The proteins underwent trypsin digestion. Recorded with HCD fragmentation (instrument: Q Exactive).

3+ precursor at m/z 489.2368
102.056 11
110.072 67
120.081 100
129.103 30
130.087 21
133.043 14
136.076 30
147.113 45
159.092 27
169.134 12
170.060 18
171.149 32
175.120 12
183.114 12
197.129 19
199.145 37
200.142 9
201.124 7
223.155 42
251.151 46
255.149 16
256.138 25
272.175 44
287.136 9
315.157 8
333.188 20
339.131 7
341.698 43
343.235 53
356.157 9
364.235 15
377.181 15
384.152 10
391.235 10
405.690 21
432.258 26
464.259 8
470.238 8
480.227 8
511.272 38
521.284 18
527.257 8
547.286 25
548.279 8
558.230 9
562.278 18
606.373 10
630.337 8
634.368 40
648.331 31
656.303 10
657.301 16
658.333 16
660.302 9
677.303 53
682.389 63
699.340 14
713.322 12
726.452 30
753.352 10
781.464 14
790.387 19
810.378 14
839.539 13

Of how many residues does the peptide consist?
12 residues in total.

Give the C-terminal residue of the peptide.
Arginine, R.

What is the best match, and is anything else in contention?
HLIM(+15.99)FC(+57.02)TDVASR (0.99)

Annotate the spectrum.
immonium F: 120.081
immonium H: 110.072
b2+: 251.151
a2+: 223.155
b4+: 511.272
y6+: 648.331
y4+: 432.258
y5+: 547.286
b4++: 256.138
y3+: 333.188
b5+: 658.333
b3+: 364.235
immonium C(cam): 133.043
y1+: 175.120
y11-NH3++: 656.303
Likely interfering peptide: HINVGIPVK/2 at m/z 488.80, with y1+ 147.113, y3+ 343.235, b4+ 464.259, b5+ 521.284, b6+ 634.368, y7+ 726.452, y8+ 839.539